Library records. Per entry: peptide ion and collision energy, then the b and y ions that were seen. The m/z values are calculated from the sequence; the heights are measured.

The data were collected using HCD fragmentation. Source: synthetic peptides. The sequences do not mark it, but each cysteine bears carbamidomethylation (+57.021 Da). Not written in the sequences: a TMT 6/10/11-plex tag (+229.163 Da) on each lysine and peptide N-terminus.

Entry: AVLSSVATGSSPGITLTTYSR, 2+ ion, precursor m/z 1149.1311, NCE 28
	175.1190   12 "y1"
	262.1510   13 "y2"
	301.2073   36 "b1"
	400.2757   96 "b2"
	513.3598   97 "b3"
	526.2620   20 "y4"
	600.3918   57 "b4"
	627.3097   19 "y5"
	687.4238   60 "b5"
	740.3937   13 "y6"
	786.4922   100 "b6"
	841.4414   29 "y7"
	857.5294   99 "b7"
	958.5771   67 "b8"
	1015.5985   15 "b9"
	1102.6306   35 "b10"
	1108.5997   92 "y10"
	1189.6626   59 "b11"
	1195.6317   32 "y11"
	1282.6637   23 "y12"
	1339.6852   65 "y13"
	1440.7329   69 "y14"
	1456.8209   12 "b14"
	1511.7700   85 "y15"
	1610.8384   22 "y16"
	1697.8705   14 "y17"
	1784.9025   16 "y18"

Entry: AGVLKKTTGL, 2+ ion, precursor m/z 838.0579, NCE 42
	301.2073   56 "b1"
	358.2288   71 "b2"
	457.2972   100 "b3"
	464.3232   11 "b5++"
	553.3709   4 "y6++"
	570.3813   53 "b4"
	609.9129   8 "y7++"
	642.9521   34 "b6++"
	659.4471   6 "y8++"
	687.9579   11 "y9++"
	693.4760   23 "b7++"
	743.9998   17 "b8++"
	748.4766   39 "y5"
	772.5106   20 "b9++"
	927.6392   39 "b5"
	1105.7345   28 "y6"
	1218.8186   25 "y7"
	1374.9084   20 "y9"

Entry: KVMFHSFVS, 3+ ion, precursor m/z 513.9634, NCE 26
	106.0499   4 "y1"
	205.1183   22 "y2"
	294.2177   2 "b1++"
	409.2721   4 "b3++"
	482.8063   39 "b4++"
	551.3358   70 "b5++"
	594.8518   100 "b6++"
	668.3860   48 "b7++"
	717.9202   4 "b8++"

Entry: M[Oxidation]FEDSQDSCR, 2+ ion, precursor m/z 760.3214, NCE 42
	175.1190   36 "y1"
	335.1496   9 "y2"
	377.2056   5 "b1"
	422.1816   100 "y3"
	524.2740   2 "b2"
	537.2086   6 "y4"
	653.3166   2 "b3"
	665.2672   7 "y5"
	752.2992   73 "y6"
	768.3436   4 "b4"
	855.3756   2 "b5"
	867.3261   14 "y7"
	996.3687   8 "y8"
	1098.4611   1 "b7"
	1143.4371   15 "y9"

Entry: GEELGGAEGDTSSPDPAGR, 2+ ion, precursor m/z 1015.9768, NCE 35
	175.1190   5 "y1"
	232.1404   1 "y2"
	287.1917   2 "b1"
	400.2303   100 "y4"
	416.2343   7 "b2"
	545.2769   15 "b3"
	612.3100   2 "y6"
	658.3609   8 "b4"
	699.3420   1 "y7"
	715.3824   5 "b5"
	772.4039   6 "b6"
	786.3741   1 "y8"
	843.4410   6 "b7"
	887.4218   11 "y9"
	972.4836   7 "b8"
	1029.5050   2 "b9"
	1059.4701   4 "y11"
	1144.5320   15 "b10"
	1188.5127   1 "y12"
	1245.5796   3 "b11"
	1259.5498   1 "y13"
	1316.5713   2 "y14"
	1332.6117   3 "b12"
	1373.5928   5 "y15"
	1419.6437   3 "b13"
	1486.6769   3 "y16"
	1615.7195   2 "y17"
	1631.7234   18 "b15"
	1856.8347   1 "b18"

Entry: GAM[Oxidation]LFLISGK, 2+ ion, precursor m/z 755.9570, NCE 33
	287.1917   14 "b1"
	358.2288   30 "b2"
	376.2757   40 "y1"
	433.2972   39 "y2"
	505.2642   21 "b3"
	520.3292   100 "y3"
	618.3483   21 "b4"
	633.4133   63 "y4"
	746.4974   77 "y5"
	765.4167   39 "b5"
	878.5007   38 "b6"
	893.5658   43 "y6"
	991.5848   35 "b7"
	1006.6498   23 "y7"
	1078.6168   12 "b8"
	1135.6383   10 "b9"

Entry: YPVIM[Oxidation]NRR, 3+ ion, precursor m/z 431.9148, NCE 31
	166.1137   3 "y2++"
	175.1190   37 "y1"
	223.1351   14 "y3++"
	296.6528   1 "y4++"
	331.2201   2 "y2"
	353.1949   1 "y5++"
	393.2336   100 "b1"
	445.2630   6 "y3"
	451.2555   15 "y7++"
	490.2863   8 "b2"
	560.3127   6 "b7++"
	589.3547   88 "b3"
	592.2984   2 "y4"
	702.4388   13 "b4"
	705.3824   1 "y5"
	901.5037   1 "y7"

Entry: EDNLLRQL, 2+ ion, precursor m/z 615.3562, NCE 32
	132.1019   5 "y1"
	260.1605   10 "y2"
	359.2128   15 "b1"
	416.2616   8 "y3"
	474.2397   68 "b2"
	485.7796   100 "b6++"
	529.3456   7 "y4"
	549.8089   37 "b7++"
	588.2827   25 "b3"
	642.4297   8 "y5"
	701.3668   55 "b4"
	756.4727   61 "y6"
	814.4508   37 "b5"
	871.4996   13 "y7"

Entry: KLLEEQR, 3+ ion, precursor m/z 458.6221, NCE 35
	175.1190   100 "y1"
	294.2177   28 "b1++"
	303.1775   90 "y2"
	350.7597   30 "b2++"
	407.3018   41 "b3++"
	432.2201   18 "y3"
	471.8231   78 "b4++"
	536.3444   97 "b5++"
	561.2627   10 "y4"
	600.3737   25 "b6++"
	674.3468   14 "y5"
	787.4308   19 "y6"
	942.6389   3 "b4"

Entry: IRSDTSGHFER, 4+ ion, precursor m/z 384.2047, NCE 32
	175.1190   48 "y1"
	226.1186   5 "y3++"
	250.1813   6 "b2++"
	294.6481   19 "y4++"
	304.1616   28 "y2"
	323.1588   2 "y5++"
	343.2543   5 "b1"
	351.2108   44 "b4++"
	366.6748   5 "y6++"
	401.7346   10 "b5++"
	417.1987   4 "y7++"
	445.2507   24 "b6++"
	451.2299   100 "y3"
	473.7614   82 "b7++"
	542.2908   11 "b8++"
	588.2889   8 "y4"
	645.3104   8 "y5"
	732.3423   7 "y6"
	946.5155   6 "b7"

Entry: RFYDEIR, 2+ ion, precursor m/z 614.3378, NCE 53
	175.1190   100 "y1"
	288.2030   39 "y2"
	386.2713   12 "b1"
	406.2186   16 "b4++"
	417.2456   11 "y3"
	532.2725   2 "y4"
	533.3397   1 "b2"
	695.3359   1 "y5"
	696.4031   2 "b3"
	811.4300   6 "b4"